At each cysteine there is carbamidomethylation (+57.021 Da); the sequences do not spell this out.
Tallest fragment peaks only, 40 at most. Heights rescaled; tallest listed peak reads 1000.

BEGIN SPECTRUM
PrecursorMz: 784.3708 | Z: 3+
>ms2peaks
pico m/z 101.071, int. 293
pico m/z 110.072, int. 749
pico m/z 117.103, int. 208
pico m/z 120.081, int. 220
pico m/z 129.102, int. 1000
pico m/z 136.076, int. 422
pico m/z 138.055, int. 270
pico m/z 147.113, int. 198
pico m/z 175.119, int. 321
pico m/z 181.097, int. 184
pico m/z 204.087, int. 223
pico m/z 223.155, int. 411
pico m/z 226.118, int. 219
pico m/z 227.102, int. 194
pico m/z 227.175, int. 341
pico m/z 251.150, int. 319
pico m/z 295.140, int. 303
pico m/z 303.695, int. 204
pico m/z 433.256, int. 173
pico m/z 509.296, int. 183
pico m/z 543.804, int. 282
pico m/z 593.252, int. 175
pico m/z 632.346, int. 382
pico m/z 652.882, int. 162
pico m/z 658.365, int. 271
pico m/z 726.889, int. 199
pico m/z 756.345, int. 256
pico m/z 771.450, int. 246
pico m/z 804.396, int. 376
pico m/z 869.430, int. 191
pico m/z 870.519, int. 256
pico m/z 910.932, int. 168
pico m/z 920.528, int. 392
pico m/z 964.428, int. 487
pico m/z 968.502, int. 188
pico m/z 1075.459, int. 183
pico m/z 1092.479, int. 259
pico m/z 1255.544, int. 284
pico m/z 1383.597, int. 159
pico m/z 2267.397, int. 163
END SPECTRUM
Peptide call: HLLS(ph)PQLVQYQCGDSGKQGR
Assignment confidence: near certain
Modified residues: phosphorylation on S4; Theoretical neutral mass: 2350.0889 Da; Taxon: Homo sapiens; Order taken from the database: H1-L2, L3-S4, P5-Q6, G13-D14, S15-G19
Annotated peaks: imm. Q = 101.07, imm. H = 110.07, imm. Y = 136.08, y1 = 175.12, a2 = 223.16, internal PQ = 226.12, internal LL = 227.18, b2 = 251.15, b4-H3PO4 = 433.26, y6 = 632.35, b6-H3PO4 = 658.37, b6 = 756.35, b7-H3PO4 = 771.45, y8 = 804.40, b7 = 869.43, b8-H3PO4 = 870.52, y16++ = 910.93, y9 = 964.43, b8 = 968.50, y10-NH3 = 1075.46, y10 = 1092.48, y11 = 1255.54, y12 = 1383.60

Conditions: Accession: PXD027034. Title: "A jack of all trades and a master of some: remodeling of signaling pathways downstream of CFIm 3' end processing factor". Organism of origin: Homo sapiens. Recorded for this sample: material: cultured cells (cell line). Measured on Q Exactive HF.